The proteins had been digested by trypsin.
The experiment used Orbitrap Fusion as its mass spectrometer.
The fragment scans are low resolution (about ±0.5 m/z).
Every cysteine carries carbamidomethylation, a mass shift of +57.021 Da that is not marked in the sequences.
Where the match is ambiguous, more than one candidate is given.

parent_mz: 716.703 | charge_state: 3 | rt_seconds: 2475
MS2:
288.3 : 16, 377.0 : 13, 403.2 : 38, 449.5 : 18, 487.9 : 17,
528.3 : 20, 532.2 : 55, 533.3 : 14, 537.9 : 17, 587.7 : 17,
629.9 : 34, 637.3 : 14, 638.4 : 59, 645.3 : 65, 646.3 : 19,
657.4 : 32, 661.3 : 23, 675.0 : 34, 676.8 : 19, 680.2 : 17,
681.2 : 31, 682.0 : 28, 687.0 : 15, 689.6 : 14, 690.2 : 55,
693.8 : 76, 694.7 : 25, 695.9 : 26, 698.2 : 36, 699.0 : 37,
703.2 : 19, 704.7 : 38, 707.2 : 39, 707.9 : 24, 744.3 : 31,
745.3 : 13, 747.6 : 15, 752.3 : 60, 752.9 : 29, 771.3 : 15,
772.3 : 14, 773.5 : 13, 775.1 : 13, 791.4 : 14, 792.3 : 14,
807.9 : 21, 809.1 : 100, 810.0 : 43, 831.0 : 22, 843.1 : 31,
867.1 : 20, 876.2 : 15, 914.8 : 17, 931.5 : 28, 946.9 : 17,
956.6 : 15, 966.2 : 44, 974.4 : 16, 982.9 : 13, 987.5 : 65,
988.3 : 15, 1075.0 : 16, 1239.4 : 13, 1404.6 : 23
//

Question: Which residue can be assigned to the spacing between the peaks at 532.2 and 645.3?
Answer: Gap 113.1: leucine or isoleucine (L/I), residue mass 113.1.

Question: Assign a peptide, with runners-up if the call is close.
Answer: IALTEEPFCLTEVIEDIR - secure

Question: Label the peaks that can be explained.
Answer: b14++ at 809.1 | b12-H2O++ at 693.8 | y5 at 645.3 | b17++ at 987.5 | b13++ at 752.3 | b11++ at 638.4 | y4 at 532.2 | y3 at 403.2 | y11++ at 698.2 | b6 at 657.4 | y6 at 744.3 | b12 at 1404.6 | b5 at 528.3 | y5 M+1 at 646.3 | y8++ at 487.9 | b10++ at 587.7 | y8 at 974.4 | y4 M+1 at 533.3 | y16++ at 982.9 | y6 M+1 at 745.3

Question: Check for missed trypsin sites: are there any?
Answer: No, none.

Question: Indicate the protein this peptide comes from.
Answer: Stage 0 sporulation protein A homolog (PTZ04_00150, A0ABT5UL79), residues 618 to 635; it is shared, with other genes numbering 1.